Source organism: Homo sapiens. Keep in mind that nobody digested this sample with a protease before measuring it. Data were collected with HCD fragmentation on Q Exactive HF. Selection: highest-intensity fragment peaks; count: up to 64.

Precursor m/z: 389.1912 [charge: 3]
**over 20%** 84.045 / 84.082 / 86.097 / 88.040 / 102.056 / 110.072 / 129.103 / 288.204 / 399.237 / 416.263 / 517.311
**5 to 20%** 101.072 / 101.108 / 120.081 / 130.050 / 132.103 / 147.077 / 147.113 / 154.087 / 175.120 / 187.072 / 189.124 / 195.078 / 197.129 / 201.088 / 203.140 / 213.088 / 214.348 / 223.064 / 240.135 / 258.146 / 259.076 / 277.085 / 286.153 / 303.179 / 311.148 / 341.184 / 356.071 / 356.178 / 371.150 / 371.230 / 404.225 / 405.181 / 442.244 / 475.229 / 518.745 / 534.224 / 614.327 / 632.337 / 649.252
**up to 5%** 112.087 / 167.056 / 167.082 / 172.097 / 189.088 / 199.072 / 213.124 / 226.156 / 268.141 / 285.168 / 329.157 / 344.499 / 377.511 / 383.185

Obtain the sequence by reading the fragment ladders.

The precursor ion at m/z 389.1912 carries charge 3+, so its neutral mass is 1164.552 Da.

With water plus a proton (19.018) as the starting point, the y ladder from the C-terminus reads:
y1 132.103: +113.085 = L/I
y2 288.204: +156.101 = R
y3 416.263: +128.059 = Q
y4 517.311: +101.048 = T
y5 632.337: +115.026 = D
Step from the last y ion to MH+: 533.22 = an unresolved gap

The b series goes from the N-terminus, and its starting value is a proton (1.007):
b2 258.146: +257.139 = maybe E + K, or R + T; order not shown
b3 405.181: +147.035 = M(+15.99)
b4 534.224: +129.043 = E
b5 649.252: +115.028 = D

Putting the steps together: (257.139 Da)M[Oxidation]EDTQRL. This is not a full sequence. Any L could be I.

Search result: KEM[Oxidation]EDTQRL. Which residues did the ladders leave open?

KE accounts for the 257.139 gap (calc. 257.138).
Calculated mass 1164.544 Da; observed 1164.552 Da.

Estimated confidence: 0.99
Fragment annotation: {"84.082": "imm K-NH3", "86.097": "imm L/I", "416.263": "y3", "517.311": "y4", "84.045": "imm E-H2O", "102.056": "imm E", "399.237": "y3-NH3", "88.040": "imm D", "288.204": "y2", "240.135": "b2-H2O", "132.103": "y1", "405.181": "b3", "341.184": "b3-CH4SO", "649.252": "b5", "534.224": "b4", "101.072": "imm Q", "101.108": "a1", "614.327": "y5-H2O", "258.146": "b2", "632.337": "y5", "383.185": "prec-H2O³⁺", "112.087": "imm R-NH3"}